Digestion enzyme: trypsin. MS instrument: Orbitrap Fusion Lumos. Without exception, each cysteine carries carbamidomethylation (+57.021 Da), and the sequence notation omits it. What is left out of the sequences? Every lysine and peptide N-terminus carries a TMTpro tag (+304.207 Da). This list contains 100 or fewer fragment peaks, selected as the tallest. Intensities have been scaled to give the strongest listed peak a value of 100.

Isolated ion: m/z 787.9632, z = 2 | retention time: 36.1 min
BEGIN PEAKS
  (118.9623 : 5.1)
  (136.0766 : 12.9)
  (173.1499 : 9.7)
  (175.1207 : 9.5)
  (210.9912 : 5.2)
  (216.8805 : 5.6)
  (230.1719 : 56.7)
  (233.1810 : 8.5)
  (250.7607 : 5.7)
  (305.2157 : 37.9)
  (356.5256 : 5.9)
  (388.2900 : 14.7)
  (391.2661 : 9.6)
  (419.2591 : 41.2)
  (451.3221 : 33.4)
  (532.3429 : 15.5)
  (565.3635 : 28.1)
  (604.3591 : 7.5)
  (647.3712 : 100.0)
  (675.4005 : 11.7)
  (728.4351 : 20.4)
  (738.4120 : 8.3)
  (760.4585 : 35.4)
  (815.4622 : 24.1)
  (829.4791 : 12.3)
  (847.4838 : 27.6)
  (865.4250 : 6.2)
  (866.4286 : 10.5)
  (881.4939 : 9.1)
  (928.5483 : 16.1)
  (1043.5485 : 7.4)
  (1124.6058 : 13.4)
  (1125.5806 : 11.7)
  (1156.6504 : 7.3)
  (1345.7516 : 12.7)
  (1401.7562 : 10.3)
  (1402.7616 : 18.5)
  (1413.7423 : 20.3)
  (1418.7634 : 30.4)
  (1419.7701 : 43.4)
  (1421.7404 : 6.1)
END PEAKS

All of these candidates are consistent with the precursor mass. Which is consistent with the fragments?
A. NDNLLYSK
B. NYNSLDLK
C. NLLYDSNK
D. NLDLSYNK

The peptide is NLDLSYNK (D).

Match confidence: 0.90
Fragment ions:
ion	m/z
y1	451.32
y2	565.36
y3	728.44
y4	815.46
y5	928.55
y7	1156.65
b1	419.26
b2	532.34
b3	647.37
b4	760.46
b5	847.48
b7	1124.61
b5-18	829.48
a1	391.27
imm. Y	136.08
intact tag	305.22